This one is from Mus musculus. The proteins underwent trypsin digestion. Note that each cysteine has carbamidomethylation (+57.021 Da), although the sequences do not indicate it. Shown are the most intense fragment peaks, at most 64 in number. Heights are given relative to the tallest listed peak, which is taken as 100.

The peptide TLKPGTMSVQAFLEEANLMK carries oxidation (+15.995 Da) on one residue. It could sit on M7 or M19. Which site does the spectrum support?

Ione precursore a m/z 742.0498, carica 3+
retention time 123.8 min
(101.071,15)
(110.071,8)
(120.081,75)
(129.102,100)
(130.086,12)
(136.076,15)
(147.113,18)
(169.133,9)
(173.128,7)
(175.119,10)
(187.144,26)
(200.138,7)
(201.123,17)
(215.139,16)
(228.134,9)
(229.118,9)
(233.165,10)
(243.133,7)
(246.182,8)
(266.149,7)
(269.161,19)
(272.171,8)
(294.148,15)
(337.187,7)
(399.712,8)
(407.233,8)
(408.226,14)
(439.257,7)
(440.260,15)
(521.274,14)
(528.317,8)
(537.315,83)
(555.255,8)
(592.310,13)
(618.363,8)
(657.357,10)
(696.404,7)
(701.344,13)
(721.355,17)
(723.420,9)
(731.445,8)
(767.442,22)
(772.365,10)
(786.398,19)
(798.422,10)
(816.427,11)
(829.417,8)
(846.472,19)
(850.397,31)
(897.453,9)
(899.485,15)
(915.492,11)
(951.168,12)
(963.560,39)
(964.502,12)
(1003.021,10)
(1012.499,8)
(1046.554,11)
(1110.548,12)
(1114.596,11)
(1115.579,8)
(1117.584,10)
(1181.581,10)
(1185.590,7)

y2 at 294.148, y6 at 721.355 and y7 at 850.397 can be explained by M19 but not by M7. Assigned site M19: TLKPGTMSVQAFLEEANLM(+15.99)K.

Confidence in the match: 0.99
Annotation:
imm(Q) 101.07
imm(F) 120.08
y1-18 129.10
y1-17 130.09
y1 147.11
a2 187.14
b2 215.14
y2 294.15
b8-18^2+ 399.71
y3 407.23
y4 521.27
y5-64 528.32
y5 592.31
y6-64 657.36
y6 721.36
y7-64 786.40
b8-18 798.42
b8 816.43
y7 850.40
y8-64 899.49
b9 915.49
y9-64 1046.55
y9 1110.55
b11 1114.60
y10-64 1117.58
y10 1181.58
Further peaks fit a co-eluting peptide: KPAAGLSAAPVPPAAAPLLDFSSDSVPPAPR/4 at m/z 742.65, with y1 175.12, y2 272.17, y4 440.26, y5 537.32, b8 696.40, b9 767.44, b11 963.56, y10 1012.50